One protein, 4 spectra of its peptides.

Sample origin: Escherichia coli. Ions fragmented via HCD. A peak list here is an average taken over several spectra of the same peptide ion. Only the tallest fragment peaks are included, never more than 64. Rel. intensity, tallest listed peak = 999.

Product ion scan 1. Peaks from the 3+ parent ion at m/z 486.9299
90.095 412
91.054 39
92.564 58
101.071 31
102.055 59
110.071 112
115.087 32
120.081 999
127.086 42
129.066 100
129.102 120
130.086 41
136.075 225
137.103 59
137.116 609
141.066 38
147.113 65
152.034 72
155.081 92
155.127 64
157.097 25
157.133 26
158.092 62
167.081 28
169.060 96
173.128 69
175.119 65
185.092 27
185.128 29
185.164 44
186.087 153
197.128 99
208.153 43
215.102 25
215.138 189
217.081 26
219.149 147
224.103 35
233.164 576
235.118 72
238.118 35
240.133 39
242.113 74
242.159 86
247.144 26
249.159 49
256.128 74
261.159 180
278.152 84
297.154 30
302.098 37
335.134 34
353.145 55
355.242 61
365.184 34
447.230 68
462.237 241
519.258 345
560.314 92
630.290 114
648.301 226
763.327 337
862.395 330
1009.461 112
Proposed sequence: VTK[+8.0142]IFVDEGPSMK (confidence 99%)
Assignments: E immonium (102.055), F immonium (120.081), y1-H2O (129.102), y1-NH3 (130.086), y1 (147.113), a2 (173.128), internal GPS-H2O (224.103), internal GPS (242.113), y2 (278.152), internal DEG (302.098), y3 (365.184), y4 (462.237), y5 (519.258), y6-H2O (630.290), y6 (648.301), y7 (763.327), y8 (862.395), y9 (1009.461)

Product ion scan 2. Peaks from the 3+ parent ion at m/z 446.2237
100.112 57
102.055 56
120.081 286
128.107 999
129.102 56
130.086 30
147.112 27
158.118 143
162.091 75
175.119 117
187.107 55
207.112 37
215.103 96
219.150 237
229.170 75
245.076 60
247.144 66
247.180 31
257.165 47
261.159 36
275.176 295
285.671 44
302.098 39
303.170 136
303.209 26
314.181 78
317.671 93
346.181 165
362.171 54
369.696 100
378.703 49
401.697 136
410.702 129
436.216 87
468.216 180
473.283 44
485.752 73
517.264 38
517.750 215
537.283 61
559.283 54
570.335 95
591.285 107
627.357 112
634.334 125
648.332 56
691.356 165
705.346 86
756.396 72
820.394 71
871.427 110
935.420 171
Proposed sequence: [+42.0106]-IFVDEGPSM[+15.9949]KR (confidence 99%)
Assignments: E immonium (102.055), F immonium (120.081), a1 (128.107), y1 (175.119), internal VD-CO (187.107), internal VD (215.103), internal FV-CO (219.150), internal DE (245.076), internal FV (247.144), a2 (275.176), y5-CH4SO(2+) (285.671), internal DEG (302.098), b2 (303.170), y6-CH4SO(2+) (314.181), y5(2+) (317.671), y6(2+) (346.181), internal FVD (362.171), y7-CH4SO(2+) (378.703), y7-H2O(2+) (401.697), y7(2+) (410.702), y8-CH4SO(2+) (436.216), y8(2+) (468.216), y4-CH4SO (473.283), y9-CH4SO(2+) (485.752), b4 (517.264), y9(2+) (517.750), y4 (537.283), y10-CH4SO(2+) (559.283), y5-CH4SO (570.335), y10(2+) (591.285), y6-CH4SO (627.357), y5 (634.334), y6 (691.356), y7-CH4SO (756.396), y7 (820.394), y8-CH4SO (871.427), y8 (935.420)

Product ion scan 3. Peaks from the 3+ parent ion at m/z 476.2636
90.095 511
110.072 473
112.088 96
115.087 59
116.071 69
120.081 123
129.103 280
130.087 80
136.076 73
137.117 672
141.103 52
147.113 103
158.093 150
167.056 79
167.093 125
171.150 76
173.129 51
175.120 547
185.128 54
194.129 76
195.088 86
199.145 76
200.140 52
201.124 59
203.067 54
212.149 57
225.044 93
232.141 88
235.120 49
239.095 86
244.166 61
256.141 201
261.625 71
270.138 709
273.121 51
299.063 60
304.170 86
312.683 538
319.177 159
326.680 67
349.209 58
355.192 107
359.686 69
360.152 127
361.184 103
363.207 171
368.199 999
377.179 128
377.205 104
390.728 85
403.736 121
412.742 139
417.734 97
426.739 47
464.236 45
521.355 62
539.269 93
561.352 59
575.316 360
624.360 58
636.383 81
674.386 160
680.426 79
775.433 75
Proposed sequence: RT[+57.0215]SHITVVVSDR (confidence 99%)
Assignments: H immonium (110.072), R-NH3 immonium (112.088), b2(2+) (158.093), internal VV-CO (171.150), internal TV-CO (173.129), y1 (175.120), internal VV (199.145), internal TV (201.124), internal SD (203.067), b4-NH3(2+) (261.625), b4(2+) (270.138), y2-NH3 (273.121), b5(2+) (326.680), y3-NH3 (360.152), b6-H2O(2+) (368.199), y3 (377.179), b6(2+) (377.205), b7-H2O(2+) (417.734), b7(2+) (426.739), b4 (539.269), y5 (575.316), y6 (674.386), y7 (775.433)

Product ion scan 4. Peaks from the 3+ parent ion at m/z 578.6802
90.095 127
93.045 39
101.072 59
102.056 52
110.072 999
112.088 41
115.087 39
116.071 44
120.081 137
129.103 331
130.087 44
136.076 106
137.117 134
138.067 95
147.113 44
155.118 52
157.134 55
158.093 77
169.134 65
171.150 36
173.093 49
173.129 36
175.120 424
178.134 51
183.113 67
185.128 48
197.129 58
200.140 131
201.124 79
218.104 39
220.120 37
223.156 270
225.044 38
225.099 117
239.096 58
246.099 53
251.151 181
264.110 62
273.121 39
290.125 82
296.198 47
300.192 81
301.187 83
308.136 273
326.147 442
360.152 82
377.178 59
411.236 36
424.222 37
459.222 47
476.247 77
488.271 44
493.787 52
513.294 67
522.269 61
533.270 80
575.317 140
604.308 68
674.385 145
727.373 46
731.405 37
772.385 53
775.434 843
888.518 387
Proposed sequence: ILKR[+10.0083]TSHITVVVSDR (confidence 99%)
Assignments: H immonium (110.072), R-NH3 immonium (112.088), y1-NH3 (158.093), b3-H2O(2+) (169.134), internal TV-CO (173.129), y1 (175.120), internal TV-H2O (183.113), internal TV (201.124), internal HI-CO (223.156), internal SH (225.099), internal HI (251.151), y2-NH3 (273.121), internal TVV (300.192), internal TSH-H2O (308.136), internal TSH (326.147), y3-NH3 (360.152), y3 (377.178), y4-NH3 (459.222), y4 (476.247), y9(2+) (513.294), y5 (575.317), y6 (674.385), y7 (775.434), y8 (888.518)

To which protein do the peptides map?
Large ribosomal subunit protein uL22 (rplV, P61175).

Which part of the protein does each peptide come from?
VTKIFVDEGPSMK (71-83), IFVDEGPSMKR (74-84), ILKRTSHITVVVSDR (96-110), RTSHITVVVSDR (99-110).

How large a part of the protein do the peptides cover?
29 of 110 residues (26%).